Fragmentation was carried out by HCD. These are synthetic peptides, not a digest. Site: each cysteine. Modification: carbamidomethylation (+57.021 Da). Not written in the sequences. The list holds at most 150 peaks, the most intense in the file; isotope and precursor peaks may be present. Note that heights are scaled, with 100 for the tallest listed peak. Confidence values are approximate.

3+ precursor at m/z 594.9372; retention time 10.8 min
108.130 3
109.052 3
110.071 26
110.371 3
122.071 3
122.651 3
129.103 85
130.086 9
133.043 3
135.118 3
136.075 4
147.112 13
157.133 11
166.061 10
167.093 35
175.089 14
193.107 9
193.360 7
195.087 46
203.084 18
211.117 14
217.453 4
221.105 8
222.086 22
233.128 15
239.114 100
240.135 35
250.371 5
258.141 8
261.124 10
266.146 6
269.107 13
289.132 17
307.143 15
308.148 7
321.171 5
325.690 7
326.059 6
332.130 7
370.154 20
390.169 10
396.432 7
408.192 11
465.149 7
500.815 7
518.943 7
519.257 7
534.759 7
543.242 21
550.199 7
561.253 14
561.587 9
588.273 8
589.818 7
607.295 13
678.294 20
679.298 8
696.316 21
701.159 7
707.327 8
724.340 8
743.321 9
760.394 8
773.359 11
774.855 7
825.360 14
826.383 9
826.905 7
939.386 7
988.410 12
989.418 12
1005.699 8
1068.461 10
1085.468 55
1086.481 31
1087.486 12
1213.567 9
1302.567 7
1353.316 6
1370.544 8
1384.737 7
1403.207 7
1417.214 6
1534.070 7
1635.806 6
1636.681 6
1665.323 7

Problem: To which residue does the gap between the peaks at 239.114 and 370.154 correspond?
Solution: Spacing 131.040 -> methionine (M), residue mass 131.040.

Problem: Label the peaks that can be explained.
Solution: 147.112 y1 +K, 307.143 y2 +C, 408.192 y3 +T, 696.316 y5 +CK, 825.360 y6 +E, 988.410 y7 +Y, 1085.468 y8 +P, 543.242 y8²⁺, 1213.567 y9 +K, 607.295 y9²⁺, 707.327 y11²⁺ +AE, 561.253 y13³⁺ +HM, 239.114 b2 +TH, 370.154 b3 +M, 1636.681 b13, 129.103 y1-H2O, 130.086 y1-NH3, 289.132 y2-H2O, 519.257 y4-NH3, 1068.461 y8-NH3, 221.105 b2-H2O, 211.117 a2, 550.199 int(PYEC), 678.294 int(PYECK), 110.071 immonium H, 133.043 immonium C(cam), 136.075 immonium Y, 308.148 y2+i, 561.587 y13³⁺+i, 679.298 int(PYECK)+i, 989.418 y7+i, 1086.481 y8+i, 1087.486 y8+2i

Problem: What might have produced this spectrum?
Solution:
  THMAEKPYECKTCK (prob. 99%)